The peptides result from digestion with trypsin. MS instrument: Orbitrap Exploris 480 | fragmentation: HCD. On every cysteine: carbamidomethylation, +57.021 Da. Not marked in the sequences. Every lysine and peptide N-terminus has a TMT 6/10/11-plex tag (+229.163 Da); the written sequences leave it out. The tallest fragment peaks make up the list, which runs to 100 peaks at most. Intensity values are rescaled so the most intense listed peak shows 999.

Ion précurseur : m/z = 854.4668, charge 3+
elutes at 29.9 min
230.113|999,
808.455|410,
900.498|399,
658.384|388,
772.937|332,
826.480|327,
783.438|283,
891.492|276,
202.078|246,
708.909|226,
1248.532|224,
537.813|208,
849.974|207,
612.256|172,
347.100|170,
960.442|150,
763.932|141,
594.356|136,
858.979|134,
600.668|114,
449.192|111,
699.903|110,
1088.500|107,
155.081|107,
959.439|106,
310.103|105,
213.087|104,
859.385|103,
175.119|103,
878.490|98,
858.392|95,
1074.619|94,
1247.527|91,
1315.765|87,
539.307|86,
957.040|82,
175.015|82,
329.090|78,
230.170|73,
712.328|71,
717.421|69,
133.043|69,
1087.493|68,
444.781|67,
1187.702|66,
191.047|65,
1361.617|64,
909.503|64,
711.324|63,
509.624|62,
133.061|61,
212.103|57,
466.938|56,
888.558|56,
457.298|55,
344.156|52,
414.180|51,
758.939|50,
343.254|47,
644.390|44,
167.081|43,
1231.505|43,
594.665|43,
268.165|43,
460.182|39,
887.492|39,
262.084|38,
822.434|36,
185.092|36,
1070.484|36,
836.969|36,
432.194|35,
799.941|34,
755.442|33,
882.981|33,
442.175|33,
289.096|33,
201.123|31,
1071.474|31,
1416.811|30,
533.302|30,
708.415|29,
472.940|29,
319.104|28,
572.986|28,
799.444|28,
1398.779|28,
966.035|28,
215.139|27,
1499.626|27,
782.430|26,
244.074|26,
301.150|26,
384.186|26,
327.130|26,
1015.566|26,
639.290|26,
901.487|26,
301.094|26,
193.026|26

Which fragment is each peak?
133.061 y1, 230.113 y2, 344.156 y3, 888.558 b4, 444.781 b4²⁺, 1074.619 b6, 537.813 b6²⁺, 1187.702 b7, 594.356 b7²⁺, 1315.765 b8, 658.384 b8²⁺, 1416.811 b9, 708.909 b9²⁺, 772.937 b10²⁺, 808.455 b11²⁺, 858.979 b12²⁺, 909.503 b13²⁺, 212.103 y2-H2O, 213.087 y2-NH3, 327.130 y3-NH3, 699.903 b9-H2O²⁺, 763.932 b10-H2O²⁺, 799.444 b11-H2O²⁺, 799.941 b11-NH3²⁺, 849.974 b12-H2O²⁺, 900.498 b13-H2O²⁺, 957.040 b14-H2O²⁺, 201.123 int VT, 215.139 int TI, 301.150 int TQA, 230.170 tag ion

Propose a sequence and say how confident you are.
KVSDADLQTQATTIVTSNPN (confident)